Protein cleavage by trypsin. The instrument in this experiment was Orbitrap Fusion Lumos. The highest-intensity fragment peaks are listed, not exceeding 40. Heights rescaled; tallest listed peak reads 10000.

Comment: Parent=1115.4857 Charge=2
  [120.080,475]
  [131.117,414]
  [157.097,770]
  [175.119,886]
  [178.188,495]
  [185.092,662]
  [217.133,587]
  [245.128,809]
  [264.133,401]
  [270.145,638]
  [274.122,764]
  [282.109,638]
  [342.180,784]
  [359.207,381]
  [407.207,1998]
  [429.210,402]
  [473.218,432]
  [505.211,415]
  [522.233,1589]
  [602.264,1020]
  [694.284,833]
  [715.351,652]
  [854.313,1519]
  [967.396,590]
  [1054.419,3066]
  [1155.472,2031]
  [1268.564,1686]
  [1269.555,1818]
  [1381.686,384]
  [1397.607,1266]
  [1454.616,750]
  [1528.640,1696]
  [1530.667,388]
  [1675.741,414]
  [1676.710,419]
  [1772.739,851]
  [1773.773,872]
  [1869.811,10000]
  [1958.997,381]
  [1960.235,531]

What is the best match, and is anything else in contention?
1. IC(cam)SPPFMELTSLC(cam)GDDTMR: high

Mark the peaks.
imm F 120.080; internal-SP-CO 157.097; y1 175.119; internal-SP 185.092; internal-PF-CO 217.133; internal-PF 245.128; b2 274.122; internal-PPF 342.180; y3 407.207; internal-SPPF 429.210; internal-PPFM 473.218; y4-NH3 505.211; y4 522.233; internal-PPFME 602.264; y6 694.284; internal-PPFMEL 715.351; y7 854.313; y8 967.396; y9 1054.419; y10 1155.472; y11 1268.564; y12 1397.607; y13 1528.640; y14 1675.741; y15 1772.739; y16 1869.811

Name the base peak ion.
The ion y16 accounts for m/z 1869.811: the last 16 residues (PPFMELTSLCGDDTMR), charge 1+.

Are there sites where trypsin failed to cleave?
No missed cleavages.